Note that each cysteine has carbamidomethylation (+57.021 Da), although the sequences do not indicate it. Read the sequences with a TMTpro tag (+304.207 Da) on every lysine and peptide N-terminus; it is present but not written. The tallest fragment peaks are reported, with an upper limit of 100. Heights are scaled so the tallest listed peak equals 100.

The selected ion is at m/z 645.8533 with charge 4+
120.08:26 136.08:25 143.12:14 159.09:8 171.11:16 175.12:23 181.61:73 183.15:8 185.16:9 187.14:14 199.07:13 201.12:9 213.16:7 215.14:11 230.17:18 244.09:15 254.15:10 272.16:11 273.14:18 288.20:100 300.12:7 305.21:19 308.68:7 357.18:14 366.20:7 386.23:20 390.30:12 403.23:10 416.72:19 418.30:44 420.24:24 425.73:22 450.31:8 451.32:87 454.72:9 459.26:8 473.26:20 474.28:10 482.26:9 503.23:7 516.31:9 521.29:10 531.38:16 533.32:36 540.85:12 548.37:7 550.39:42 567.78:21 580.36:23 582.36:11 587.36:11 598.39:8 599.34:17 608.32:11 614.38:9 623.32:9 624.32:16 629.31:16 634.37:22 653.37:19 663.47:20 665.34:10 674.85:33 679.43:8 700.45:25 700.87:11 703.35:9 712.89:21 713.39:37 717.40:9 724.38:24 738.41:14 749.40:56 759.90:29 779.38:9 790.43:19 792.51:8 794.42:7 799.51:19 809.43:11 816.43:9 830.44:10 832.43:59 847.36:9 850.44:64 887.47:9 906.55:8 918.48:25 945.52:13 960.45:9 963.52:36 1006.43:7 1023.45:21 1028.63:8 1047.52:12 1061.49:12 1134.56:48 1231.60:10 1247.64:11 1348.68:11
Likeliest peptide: DITDTLVAVTISEGAHHLDLR
How sure: 0.99
Monoisotopic mass: 2579.3880 Da; Mass error: -1.5 ppm; Protein: Lysosomal Pro-X carboxypeptidase (PRCP, P42785); Residues: 440-460; Species: Homo sapiens; Measured neutral mass: 2579.384 Da; Residues whose order the peaks leave open: G14-A15
Fragment ions: 288.20 [y2+]; 850.44 [b5+]; 832.43 [b5-H2O+]; 749.40 [b4+]; 1134.56 [y10+]; 533.32 [b2+]; 963.52 [b6+]; 674.85 [y12++]; 759.90 [y14++]; 918.48 [y8+]; 420.24 [b1+]; 724.38 [y13++]; 175.12 [y1+]; 634.37 [b3+]; 567.78 [y10++]; 653.37 [y5+]; 790.43 [y6+]; 305.21 [whole tag]; 624.32 [y11++]; 945.52 [b6-H2O+]; 1047.52 [y9+]; 272.16 [AVT internal]; 1348.68 [y12+]; 809.43 [y15++]; 1247.64 [y11+]; 254.15 [AVT-H2O internal]; 403.23 [y3+]; 516.31 [y4+]; 503.23 [HHLD internal]

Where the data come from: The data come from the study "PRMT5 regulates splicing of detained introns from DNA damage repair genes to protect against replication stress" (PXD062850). Material from Homo sapiens was analysed. Sample details: material: Merkel cell carcinoma cells. Enzymatic digestion was performed using trypsin. Acquired on Orbitrap Eclipse with HCD.